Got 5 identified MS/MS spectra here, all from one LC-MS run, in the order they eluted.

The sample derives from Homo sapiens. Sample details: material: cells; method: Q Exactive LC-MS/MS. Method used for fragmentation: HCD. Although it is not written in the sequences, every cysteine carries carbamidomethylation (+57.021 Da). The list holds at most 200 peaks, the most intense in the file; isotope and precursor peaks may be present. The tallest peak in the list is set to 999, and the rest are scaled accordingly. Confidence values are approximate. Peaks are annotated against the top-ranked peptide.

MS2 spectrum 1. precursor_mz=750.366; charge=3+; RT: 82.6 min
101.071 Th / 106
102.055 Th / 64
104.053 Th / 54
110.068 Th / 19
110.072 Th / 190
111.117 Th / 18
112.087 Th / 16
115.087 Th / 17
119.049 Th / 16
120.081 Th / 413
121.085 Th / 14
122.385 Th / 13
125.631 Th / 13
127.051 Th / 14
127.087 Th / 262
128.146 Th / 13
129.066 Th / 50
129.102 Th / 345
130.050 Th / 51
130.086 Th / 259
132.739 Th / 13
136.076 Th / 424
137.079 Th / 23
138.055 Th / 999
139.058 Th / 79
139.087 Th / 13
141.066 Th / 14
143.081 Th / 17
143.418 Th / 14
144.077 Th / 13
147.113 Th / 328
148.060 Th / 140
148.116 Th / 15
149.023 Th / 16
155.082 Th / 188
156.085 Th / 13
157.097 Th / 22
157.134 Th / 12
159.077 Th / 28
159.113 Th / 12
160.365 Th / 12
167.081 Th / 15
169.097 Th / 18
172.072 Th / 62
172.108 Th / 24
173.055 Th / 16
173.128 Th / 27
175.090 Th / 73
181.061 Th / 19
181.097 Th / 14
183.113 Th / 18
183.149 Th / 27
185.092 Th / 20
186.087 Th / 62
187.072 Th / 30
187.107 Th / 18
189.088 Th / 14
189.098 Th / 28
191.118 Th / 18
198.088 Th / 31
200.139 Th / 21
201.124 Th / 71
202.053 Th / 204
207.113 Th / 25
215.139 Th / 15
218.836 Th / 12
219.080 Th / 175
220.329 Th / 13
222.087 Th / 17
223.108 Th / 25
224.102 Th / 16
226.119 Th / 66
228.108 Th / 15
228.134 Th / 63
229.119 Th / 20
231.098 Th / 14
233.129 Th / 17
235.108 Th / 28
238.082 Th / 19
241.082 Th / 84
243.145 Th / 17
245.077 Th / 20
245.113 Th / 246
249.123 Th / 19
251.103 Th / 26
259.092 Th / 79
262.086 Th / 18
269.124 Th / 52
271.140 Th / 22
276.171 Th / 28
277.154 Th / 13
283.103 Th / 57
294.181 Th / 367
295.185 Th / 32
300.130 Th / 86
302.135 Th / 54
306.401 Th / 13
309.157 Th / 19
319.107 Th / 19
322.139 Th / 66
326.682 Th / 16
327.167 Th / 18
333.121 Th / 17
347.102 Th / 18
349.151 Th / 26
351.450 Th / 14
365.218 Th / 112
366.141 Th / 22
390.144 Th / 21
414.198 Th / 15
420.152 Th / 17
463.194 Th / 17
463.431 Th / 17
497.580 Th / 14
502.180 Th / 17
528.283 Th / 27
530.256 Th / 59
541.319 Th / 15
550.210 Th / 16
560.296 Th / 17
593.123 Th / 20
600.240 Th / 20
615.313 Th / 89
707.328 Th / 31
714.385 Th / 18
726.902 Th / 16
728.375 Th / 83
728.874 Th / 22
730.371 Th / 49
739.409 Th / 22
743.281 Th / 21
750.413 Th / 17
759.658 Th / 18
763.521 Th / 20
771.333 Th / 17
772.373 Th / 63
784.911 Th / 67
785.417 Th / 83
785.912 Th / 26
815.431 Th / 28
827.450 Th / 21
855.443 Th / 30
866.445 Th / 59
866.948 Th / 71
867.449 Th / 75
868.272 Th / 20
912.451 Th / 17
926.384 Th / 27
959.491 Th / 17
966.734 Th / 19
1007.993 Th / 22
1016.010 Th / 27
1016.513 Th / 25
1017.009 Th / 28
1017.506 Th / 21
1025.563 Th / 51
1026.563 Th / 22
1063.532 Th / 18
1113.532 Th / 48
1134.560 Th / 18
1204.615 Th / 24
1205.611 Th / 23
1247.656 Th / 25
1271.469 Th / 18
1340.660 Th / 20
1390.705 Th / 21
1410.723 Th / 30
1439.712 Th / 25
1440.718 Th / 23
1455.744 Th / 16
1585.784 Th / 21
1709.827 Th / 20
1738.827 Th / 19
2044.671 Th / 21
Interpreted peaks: 147.113: y1 +K; 294.181: y2 +F; 365.218: y3 +A; 183.113: y3^2+; 528.283: y4 +Y; 615.313: y5 +S; 714.385: y6 +V; 815.431: y7 +T; 1025.563: y9 +PI; 1455.744: y12 +CNR; 728.375: y12^2+; 784.911: y13^2+ +L; 866.445: y14^2+ +Y; 1016.010: y17^2+ +NGQ; 219.080: b2 +AM(ox); 333.121: b3 +N; 390.144: b4 +G; 129.102: y1-18; 130.086: y1-17; 276.171: y2-18; 277.154: y2-17; 155.082: b2-64; 269.124: b3-64; 300.130: int NGQ; 319.107: int M(ox)NG; 322.139: int SYA; 349.151: int GQY; 463.194: int NGQY; 101.071: immonium Q; 104.053: immonium M; 112.087: immonium R-17; 120.081: immonium F; 136.076: immonium Y; 121.085: immonium F isotope; 137.079: immonium Y isotope; 148.116: y1 isotope; 156.085: b2-64 isotope; 295.185: y2 isotope; 728.874: y12^2+ isotope; 785.417: y13^2+ isotope; 785.912: y13^2+ 2nd isotope; 866.948: y14^2+ isotope; 867.449: y14^2+ 2nd isotope; 1016.513: y17^2+ isotope; 1017.009: y17^2+ 2nd isotope; 1017.506: y17^2+ 3rd isotope; 1026.563: y9 isotope
Possible sequences:
1) AM(ox)NGQYLCNRPITVSYAFK [0.99]

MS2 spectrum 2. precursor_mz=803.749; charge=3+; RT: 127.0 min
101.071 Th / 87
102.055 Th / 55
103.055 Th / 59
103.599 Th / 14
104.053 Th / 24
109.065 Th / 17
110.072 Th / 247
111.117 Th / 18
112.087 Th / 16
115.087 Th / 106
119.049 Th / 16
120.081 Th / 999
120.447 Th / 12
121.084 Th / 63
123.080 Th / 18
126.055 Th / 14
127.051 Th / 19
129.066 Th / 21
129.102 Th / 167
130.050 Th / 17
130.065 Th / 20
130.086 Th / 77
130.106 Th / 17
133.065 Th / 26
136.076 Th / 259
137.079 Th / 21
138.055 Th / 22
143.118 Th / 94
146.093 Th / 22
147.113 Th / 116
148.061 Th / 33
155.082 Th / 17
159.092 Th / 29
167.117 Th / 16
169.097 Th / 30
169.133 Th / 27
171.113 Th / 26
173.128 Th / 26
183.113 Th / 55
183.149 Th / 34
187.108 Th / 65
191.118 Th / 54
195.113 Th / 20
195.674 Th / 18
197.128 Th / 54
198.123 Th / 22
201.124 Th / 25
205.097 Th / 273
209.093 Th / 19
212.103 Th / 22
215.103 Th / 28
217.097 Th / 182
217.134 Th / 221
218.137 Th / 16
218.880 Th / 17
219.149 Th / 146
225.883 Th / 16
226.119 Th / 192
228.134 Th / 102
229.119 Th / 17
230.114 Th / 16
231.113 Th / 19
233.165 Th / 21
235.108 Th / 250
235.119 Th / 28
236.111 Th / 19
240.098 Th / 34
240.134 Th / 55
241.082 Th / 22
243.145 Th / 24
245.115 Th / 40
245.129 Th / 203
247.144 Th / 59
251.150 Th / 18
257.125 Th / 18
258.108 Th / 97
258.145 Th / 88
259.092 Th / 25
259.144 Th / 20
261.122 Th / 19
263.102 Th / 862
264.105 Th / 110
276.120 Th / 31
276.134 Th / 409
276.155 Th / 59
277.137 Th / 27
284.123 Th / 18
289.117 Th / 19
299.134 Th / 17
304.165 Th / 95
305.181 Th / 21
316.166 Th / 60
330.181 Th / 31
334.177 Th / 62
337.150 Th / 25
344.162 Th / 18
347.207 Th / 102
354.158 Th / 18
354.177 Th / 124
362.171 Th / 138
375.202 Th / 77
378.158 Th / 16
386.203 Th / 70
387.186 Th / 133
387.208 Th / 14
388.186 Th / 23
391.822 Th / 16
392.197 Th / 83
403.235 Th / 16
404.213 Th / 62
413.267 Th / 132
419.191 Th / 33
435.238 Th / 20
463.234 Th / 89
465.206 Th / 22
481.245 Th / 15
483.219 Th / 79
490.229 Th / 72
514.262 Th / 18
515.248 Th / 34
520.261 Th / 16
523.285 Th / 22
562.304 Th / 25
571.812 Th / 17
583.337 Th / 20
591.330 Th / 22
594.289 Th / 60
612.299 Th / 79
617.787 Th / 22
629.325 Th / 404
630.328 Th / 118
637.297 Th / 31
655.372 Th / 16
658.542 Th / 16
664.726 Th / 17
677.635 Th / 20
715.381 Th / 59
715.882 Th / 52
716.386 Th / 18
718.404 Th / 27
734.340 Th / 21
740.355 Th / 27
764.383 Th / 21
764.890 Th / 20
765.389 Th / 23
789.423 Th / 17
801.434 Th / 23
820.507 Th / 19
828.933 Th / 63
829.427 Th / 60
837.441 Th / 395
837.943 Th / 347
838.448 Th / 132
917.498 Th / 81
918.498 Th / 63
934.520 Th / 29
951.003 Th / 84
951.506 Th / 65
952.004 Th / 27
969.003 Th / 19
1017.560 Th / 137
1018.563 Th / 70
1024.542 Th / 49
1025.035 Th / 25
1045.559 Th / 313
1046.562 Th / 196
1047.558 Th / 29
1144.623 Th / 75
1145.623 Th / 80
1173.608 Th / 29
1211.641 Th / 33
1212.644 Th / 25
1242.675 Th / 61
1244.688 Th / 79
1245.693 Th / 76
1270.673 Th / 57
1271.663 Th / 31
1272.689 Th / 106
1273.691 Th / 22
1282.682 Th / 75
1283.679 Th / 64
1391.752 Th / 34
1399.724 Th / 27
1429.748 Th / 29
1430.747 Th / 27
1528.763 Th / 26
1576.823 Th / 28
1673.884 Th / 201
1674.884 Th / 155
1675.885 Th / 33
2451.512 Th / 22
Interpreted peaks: 147.113: y1 +K; 276.155: y2 +E; 404.213: y3 +Q; 629.325: y5 +PQ; 1211.641: y10; 1282.682: y11 +A; 1429.748: y12 +F; 715.381: y12^2+; 1576.823: y13 +F; 1673.884: y14 +P; 837.441: y14^2+; 951.003: y17^2+ +GAV; 1024.542: y18^2+ +F; 716.386: y19^3+ +V; 263.102: b2 +FD; 362.171: b3 +V; 637.297: b6 +FGA; 129.102: y1-18; 130.086: y1-17; 258.145: y2-18; 130.065: y2-17^2+; 386.203: y3-18; 387.186: y3-17; 514.262: y4-18; 515.248: y4-17; 612.299: y5-17; 740.355: y6-17; 828.933: y14-17^2+; 344.162: b3-18; 235.108: a2; 334.177: a3; 129.066: int GA; 143.118: int AV-28; 169.133: int VP-28; 171.113: int AV; 187.108: int DV-28; 197.128: int VP; 198.123: int QP-28; 205.097: int FG; 215.103: int DV; 217.134: int PF-28; 219.149: int VF-28; 226.119: int QP; 228.134: int GAV; 230.114: int QE-28; 240.098: int QE-18; 245.129: int PF; 247.144: int VF; 257.125: int QQ; 258.108: int QE; 276.134: int FGA; 304.165: int VFG; 354.177: int QQP; 375.202: int VFGA; 392.197: int PFF; 419.191: int DVFG; 463.234: int PFFA; 483.219: int PQQE; 562.304: int PFFAV; 718.404: int PFFAVR; 101.071: immonium Q; 102.055: immonium E; 112.087: immonium R-17; 120.081: immonium F; 121.084: immonium F isotope; 218.137: int PF-28 isotope; 236.111: a2 isotope; 264.105: b2 isotope; 277.137: int FGA isotope; 387.208: y3-18 isotope; 388.186: y3-17 isotope; 630.328: y5 isotope; 715.882: y12^2+ isotope; 829.427: y14-17^2+ isotope; 837.943: y14^2+ isotope; 838.448: y14^2+ 2nd isotope; 951.506: y17^2+ isotope; 952.004: y17^2+ 2nd isotope; 1025.035: y18^2+ isotope; 1212.644: y10 isotope; 1283.679: y11 isotope; 1430.747: y12 isotope; 1674.884: y14 isotope; 1675.885: y14 2nd isotope
Possible sequences:
1) FDVFGAVPFFAVRAQQPQQEK [0.99]

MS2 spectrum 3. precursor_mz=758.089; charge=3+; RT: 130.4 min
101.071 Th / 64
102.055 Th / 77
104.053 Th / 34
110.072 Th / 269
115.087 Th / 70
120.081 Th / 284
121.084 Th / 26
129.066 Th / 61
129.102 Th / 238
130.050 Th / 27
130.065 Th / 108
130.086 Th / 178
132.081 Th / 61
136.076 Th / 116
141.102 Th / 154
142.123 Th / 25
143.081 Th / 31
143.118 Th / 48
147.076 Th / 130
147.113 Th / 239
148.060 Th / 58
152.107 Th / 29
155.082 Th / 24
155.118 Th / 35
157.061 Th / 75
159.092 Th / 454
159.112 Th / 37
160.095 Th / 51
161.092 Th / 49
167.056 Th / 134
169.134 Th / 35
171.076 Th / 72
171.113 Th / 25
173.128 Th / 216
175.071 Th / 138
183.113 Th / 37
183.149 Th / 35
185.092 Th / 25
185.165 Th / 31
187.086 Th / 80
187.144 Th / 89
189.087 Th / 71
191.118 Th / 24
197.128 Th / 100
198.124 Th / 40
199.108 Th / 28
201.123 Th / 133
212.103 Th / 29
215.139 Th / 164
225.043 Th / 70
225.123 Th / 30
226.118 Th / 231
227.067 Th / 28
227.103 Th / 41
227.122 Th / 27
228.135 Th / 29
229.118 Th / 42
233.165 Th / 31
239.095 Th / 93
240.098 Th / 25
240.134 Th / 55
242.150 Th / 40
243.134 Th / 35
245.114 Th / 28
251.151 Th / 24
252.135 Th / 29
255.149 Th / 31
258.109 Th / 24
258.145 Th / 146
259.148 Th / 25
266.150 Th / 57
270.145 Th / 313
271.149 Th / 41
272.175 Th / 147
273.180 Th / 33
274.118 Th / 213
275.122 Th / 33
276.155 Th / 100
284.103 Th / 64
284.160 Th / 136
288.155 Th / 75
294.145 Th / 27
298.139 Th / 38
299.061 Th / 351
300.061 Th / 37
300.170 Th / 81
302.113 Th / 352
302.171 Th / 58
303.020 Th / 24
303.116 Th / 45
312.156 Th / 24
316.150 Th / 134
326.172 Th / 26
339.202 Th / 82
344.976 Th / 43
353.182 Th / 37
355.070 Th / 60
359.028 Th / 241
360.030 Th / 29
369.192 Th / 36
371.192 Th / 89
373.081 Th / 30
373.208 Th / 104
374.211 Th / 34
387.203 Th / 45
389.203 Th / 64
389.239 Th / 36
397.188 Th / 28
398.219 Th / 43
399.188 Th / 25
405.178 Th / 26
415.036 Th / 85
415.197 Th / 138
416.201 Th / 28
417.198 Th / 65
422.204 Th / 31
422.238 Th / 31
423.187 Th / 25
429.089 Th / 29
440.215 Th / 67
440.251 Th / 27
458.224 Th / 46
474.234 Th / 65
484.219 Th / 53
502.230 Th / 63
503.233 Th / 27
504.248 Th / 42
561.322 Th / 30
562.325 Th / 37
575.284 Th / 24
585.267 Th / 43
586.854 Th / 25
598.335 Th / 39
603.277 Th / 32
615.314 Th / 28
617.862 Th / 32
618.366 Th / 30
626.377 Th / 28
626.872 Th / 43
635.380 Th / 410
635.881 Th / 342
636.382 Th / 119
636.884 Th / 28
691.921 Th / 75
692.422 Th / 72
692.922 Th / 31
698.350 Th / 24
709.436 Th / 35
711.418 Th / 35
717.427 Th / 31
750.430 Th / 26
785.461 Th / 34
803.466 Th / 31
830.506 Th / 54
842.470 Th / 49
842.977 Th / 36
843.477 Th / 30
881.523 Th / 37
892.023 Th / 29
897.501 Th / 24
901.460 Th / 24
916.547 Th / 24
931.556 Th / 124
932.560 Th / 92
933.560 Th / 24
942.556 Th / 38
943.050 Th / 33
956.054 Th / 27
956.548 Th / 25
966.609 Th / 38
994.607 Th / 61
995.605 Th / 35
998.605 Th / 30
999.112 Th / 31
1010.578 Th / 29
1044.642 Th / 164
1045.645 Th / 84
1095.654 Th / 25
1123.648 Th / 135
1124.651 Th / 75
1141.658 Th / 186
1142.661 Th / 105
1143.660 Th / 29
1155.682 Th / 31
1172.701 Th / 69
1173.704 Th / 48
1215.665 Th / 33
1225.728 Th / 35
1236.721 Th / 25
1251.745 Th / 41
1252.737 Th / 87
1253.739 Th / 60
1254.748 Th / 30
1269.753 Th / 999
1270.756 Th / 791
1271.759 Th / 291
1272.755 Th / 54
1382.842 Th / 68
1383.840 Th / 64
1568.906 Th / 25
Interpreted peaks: 147.113: y1 +K; 276.155: y2 +E; 389.239: y3 +I; 561.322: y5 +AT; 717.427: y6 +R; 830.506: y7 +L; 931.556: y8 +T; 1044.642: y9 +L; 1172.701: y10 +Q; 586.854: y10^2+; 1269.753: y11 +P; 635.380: y11^2+; 1382.842: y12 +L; 691.921: y12^2+; 1568.906: y13 +W; 842.470: y14^2+ +D; 175.071: b2 +SS; 288.155: b3 +L; 389.203: b4 +T; 129.102: y1-18; 130.086: y1-17; 258.145: y2-18; 1155.682: y10-17; 1251.745: y11-18; 626.377: y11-18^2+; 626.872: y11-17^2+; 157.061: b2-18; 270.145: b3-18; 371.192: b4-18; 458.224: b5-18; 147.076: a2; 284.160: int SLT-18; 298.139: int SID-18; 302.171: int SLT; 316.150: int SID; 339.202: int LPQ; 415.197: int IDW; 417.198: int TSID; 440.251: int PQLT; 502.230: int SIDW; 709.436: int PQLTLR; 101.071: immonium Q; 102.055: immonium E; 159.092: immonium W; 160.095: immonium W isotope; 259.148: y2-18 isotope; 271.149: b3-18 isotope; 416.201: int IDW isotope; 503.233: int SIDW isotope; 635.881: y11^2+ isotope; 636.382: y11^2+ 2nd isotope; 636.884: y11^2+ 3rd isotope; 692.422: y12^2+ isotope; 692.922: y12^2+ 2nd isotope; 842.977: y14^2+ isotope; 843.477: y14^2+ 2nd isotope; 932.560: y8 isotope; 933.560: y8 2nd isotope; 1045.645: y9 isotope; 1173.704: y10 isotope; 1270.756: y11 isotope; 1271.759: y11 2nd isotope; 1272.755: y11 3rd isotope; 1383.840: y12 isotope
Possible sequences:
1) SSLTSIDWLPQLTLRATIEK [0.99]

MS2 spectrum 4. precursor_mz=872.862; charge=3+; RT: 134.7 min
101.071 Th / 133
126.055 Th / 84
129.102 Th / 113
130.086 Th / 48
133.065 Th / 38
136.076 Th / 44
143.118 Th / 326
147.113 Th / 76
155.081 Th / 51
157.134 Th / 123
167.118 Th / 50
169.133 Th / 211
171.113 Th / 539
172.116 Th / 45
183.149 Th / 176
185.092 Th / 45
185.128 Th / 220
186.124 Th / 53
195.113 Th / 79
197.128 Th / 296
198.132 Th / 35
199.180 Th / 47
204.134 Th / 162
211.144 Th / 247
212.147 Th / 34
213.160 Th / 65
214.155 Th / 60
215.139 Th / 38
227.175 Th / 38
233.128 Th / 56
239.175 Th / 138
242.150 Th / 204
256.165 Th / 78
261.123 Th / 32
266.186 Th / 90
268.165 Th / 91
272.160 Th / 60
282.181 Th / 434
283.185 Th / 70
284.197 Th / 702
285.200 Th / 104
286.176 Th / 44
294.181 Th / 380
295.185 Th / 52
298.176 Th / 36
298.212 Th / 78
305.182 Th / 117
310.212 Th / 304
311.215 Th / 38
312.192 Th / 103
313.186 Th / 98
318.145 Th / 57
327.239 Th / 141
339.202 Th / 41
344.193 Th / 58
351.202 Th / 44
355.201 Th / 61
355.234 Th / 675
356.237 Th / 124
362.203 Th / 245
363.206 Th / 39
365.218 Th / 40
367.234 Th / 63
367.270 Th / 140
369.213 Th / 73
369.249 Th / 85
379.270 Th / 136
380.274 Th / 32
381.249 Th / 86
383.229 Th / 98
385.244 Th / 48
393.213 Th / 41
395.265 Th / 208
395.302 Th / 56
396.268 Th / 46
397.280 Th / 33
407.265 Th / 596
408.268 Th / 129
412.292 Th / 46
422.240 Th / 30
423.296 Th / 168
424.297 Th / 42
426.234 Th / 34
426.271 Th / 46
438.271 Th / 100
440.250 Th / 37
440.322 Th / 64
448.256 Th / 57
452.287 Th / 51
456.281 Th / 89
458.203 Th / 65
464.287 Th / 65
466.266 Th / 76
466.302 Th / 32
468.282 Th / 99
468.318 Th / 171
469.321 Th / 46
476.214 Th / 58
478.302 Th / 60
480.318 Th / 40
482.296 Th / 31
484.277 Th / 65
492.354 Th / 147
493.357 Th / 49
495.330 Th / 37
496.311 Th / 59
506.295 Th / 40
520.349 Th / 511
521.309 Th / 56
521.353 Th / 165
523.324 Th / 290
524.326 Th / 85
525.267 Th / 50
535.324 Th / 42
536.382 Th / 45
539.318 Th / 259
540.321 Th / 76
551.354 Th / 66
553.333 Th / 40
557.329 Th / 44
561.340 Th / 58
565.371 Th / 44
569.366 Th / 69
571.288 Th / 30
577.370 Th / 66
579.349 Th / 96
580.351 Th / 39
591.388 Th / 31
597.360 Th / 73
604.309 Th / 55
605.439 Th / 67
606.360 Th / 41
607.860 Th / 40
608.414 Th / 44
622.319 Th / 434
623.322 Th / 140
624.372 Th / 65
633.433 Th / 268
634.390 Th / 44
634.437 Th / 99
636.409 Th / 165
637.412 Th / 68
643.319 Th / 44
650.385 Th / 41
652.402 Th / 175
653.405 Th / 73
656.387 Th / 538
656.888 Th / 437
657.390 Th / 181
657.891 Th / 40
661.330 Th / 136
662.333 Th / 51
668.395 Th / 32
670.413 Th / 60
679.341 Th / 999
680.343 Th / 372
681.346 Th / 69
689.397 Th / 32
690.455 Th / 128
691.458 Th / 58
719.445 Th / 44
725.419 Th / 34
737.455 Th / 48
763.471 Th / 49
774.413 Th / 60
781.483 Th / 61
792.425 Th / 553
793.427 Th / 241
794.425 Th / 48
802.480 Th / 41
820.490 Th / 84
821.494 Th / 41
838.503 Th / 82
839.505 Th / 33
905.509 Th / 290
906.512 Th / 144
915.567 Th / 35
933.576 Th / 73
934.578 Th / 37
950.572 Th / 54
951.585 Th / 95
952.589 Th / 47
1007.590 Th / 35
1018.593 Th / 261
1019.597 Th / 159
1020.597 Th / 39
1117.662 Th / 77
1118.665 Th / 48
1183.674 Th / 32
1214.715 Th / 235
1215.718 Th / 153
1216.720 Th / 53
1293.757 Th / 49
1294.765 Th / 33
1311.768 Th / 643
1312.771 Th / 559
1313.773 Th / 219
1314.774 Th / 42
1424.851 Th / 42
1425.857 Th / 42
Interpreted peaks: 147.113: y1 +K; 204.134: y2 +G; 305.182: y3 +T; 362.203: y4 +G; 525.267: y5 +Y; 622.319: y6 +P; 679.341: y7 +G; 792.425: y8 +I; 905.509: y9 +I; 1018.593: y10 +L; 1117.662: y11 +V; 1214.715: y12 +P; 607.860: y12^2+; 1311.768: y13 +P; 656.387: y13^2+; 1424.851: y14 +L; 171.113: b2 +AV; 284.197: b3 +L; 355.234: b4 +A; 468.318: b5 +I; 569.366: b6 +T; 670.413: b7 +T; 951.585: b10 +PLA; 129.102: y1-18; 130.086: y1-17; 186.124: y2-18; 344.193: y4-18; 604.309: y6-18; 661.330: y7-18; 774.413: y8-18; 1293.757: y13-18; 266.186: b3-18; 551.354: b6-18; 652.402: b7-18; 933.576: b10-18; 143.118: a2; 327.239: a4; 440.322: a5; 155.081: int GP; 157.134: int LA-28; 167.118: int PP-28; 169.133: int PV-28; 183.149: int PL-28; 185.128: int LA; 195.113: int PP; 197.128: int PV; 199.180: int LI-28; 211.144: int PL; 213.160: int VL; 214.155: int IQ-28; 215.139: int IT; 227.175: int LI; 233.128: int PY-28; 242.150: int IQ; 261.123: int PY; 268.165: int IGP; 282.181: int PLA; 286.176: int AIT; 294.181: int PPV; 298.212: int LAI; 310.212: int PVL; 312.192: int TPL; 313.186: int AIQ; 318.145: int GPY; 339.202: int QLP; 381.249: int IIGP; 383.229: int TPLA; 395.265: int PLAI; 397.280: int VLAI; 407.265: int LPPV; 423.296: int PVLI; 426.271: int LAIQ; 452.287: int IQLP; 476.214: int PYGTG; 520.349: int PPVLI; 523.324: int PLAIQ; 536.382: int PVLII; 633.433: int PPVLII; 636.409: int PLAIQL; 101.071: immonium Q; 136.076: immonium Y; 172.116: b2 isotope; 198.132: int PV isotope; 212.147: int PL isotope; 283.185: int PLA isotope; 285.200: b3 isotope; 295.185: int PPV isotope; 311.215: int PVL isotope; 356.237: b4 isotope; 363.206: y4 isotope; 396.268: int PLAI isotope; 408.268: int LPPV isotope; 424.297: int PVLI isotope; 469.321: b5 isotope; 521.353: int PPVLI isotope; 524.326: int PLAIQ isotope; 623.322: y6 isotope; 634.437: int PPVLII isotope; 637.412: int PLAIQL isotope; 653.405: b7-18 isotope; 656.888: y13^2+ isotope; 657.390: y13^2+ 2nd isotope; 657.891: y13^2+ 3rd isotope; 662.333: y7-18 isotope; 680.343: y7 isotope; 681.346: y7 2nd isotope; 793.427: y8 isotope; 794.425: y8 2nd isotope; 906.512: y9 isotope; 934.578: b10-18 isotope; 952.589: b10 isotope; 1019.597: y10 isotope; 1020.597: y10 2nd isotope; 1118.665: y11 isotope; 1215.718: y12 isotope; 1216.720: y12 2nd isotope; 1294.765: y13-18 isotope; 1312.771: y13 isotope; 1313.773: y13 2nd isotope; 1314.774: y13 3rd isotope; 1425.857: y14 isotope
Possible sequences:
1) AVLAITTPLAIQLPPVLIIGPYGTGK [0.98]

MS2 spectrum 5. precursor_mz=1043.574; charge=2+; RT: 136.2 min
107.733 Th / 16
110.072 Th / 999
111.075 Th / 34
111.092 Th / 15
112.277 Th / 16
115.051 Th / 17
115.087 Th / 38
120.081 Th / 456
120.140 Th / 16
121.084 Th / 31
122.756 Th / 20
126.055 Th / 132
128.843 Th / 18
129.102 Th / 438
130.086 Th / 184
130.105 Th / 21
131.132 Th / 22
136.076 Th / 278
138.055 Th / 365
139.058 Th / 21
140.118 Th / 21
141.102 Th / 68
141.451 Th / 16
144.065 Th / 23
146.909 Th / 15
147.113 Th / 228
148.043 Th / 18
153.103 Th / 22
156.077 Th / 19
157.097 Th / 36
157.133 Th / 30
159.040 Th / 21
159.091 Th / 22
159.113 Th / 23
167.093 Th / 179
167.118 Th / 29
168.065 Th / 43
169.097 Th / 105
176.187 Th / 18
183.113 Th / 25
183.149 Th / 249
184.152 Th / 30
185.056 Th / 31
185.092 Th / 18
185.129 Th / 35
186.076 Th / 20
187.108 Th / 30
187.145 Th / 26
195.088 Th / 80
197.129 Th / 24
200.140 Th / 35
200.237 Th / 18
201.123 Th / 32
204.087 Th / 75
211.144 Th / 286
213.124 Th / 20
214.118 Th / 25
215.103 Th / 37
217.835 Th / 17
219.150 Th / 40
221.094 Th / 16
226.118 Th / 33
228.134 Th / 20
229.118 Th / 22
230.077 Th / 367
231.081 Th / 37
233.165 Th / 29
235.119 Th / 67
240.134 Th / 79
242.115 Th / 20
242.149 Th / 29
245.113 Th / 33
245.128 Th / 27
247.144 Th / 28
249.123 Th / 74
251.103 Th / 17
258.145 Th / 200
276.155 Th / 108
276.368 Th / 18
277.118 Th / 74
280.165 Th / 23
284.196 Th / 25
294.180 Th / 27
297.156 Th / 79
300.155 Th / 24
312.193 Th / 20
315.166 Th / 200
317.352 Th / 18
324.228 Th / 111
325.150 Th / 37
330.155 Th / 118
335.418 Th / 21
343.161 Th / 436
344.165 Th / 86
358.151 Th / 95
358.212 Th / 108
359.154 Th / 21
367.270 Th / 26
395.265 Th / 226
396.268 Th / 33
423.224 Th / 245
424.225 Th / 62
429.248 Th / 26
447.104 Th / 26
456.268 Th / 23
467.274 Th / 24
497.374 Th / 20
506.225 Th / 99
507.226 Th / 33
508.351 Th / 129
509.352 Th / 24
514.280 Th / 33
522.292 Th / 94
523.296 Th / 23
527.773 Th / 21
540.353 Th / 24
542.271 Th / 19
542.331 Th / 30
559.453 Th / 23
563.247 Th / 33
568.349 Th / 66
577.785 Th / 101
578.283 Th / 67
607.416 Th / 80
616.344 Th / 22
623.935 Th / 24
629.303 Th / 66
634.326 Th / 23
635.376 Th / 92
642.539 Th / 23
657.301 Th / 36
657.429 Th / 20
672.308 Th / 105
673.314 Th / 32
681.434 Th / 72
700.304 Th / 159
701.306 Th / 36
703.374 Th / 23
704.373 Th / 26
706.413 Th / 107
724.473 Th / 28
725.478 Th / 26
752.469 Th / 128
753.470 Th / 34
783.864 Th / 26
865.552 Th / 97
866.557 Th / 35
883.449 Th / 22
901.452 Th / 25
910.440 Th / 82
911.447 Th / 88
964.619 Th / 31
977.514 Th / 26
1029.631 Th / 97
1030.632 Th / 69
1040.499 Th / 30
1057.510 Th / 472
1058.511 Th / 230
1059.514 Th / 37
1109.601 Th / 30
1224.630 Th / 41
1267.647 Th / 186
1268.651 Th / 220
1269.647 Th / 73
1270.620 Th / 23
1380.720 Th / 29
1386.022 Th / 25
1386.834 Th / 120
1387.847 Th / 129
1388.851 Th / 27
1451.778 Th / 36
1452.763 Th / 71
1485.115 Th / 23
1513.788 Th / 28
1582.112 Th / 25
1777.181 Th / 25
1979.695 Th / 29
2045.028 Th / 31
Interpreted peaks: 147.113: y1 +K; 276.155: y2 +E; 423.224: y3 +F; 522.292: y4 +V; 635.376: y5 +L; 706.413: y6 +A; 1029.631: y9 +PLL; 1386.834: y12 +PLF; 159.040: b1 +(carb)-D; 230.077: b2 +A; 343.161: b3 +I; 506.225: b4 +Y; 563.247: b5 +G; 700.304: b6 +H; 910.440: b8 +PL; 1057.510: b9 +F; 577.785: b10^2+ +P; 1267.647: b11 +L; 634.326: b11^2+; 1380.720: b12 +L; 1451.778: b13 +A; 129.102: y1-18; 130.086: y1-17; 258.145: y2-18; 325.150: b3-18; 315.166: a3; 672.308: a6; 157.133: int AI-28; 167.093: int GH-28; 183.149: int PL-28; 185.129: int AI; 195.088: int GH; 211.144: int PL; 219.150: int VF-28; 221.094: int YG; 235.119: int HP; 245.128: int FP; 247.144: int VF; 249.123: int FE-28; 277.118: int FE; 284.196: int ALV; 324.228: int PLL; 358.151: int YGH; 358.212: int PLF; 395.265: int PLLA; 508.351: int PLLAL; 568.349: int PLFPL; 607.416: int PLLALV; 681.434: int PLFPLL; 110.072: immonium H; 120.081: immonium F; 136.076: immonium Y; 111.075: immonium H isotope; 121.084: immonium F isotope; 130.105: y1-18 isotope; 184.152: int PL-28 isotope; 231.081: b2 isotope; 344.165: b3 isotope; 359.154: int YGH isotope; 396.268: int PLLA isotope; 424.225: y3 isotope; 507.226: b4 isotope; 509.352: int PLLAL isotope; 523.296: y4 isotope; 578.283: b10^2+ isotope; 673.314: a6 isotope; 701.306: b6 isotope; 911.447: b8 isotope; 1030.632: y9 isotope; 1058.511: b9 isotope; 1059.514: b9 2nd isotope; 1268.651: b11 isotope; 1269.647: b11 2nd isotope; 1387.847: y12 isotope; 1388.851: y12 2nd isotope
Possible sequences:
1) (carb)-DAIYGHPLFPLLALVFEK [0.99]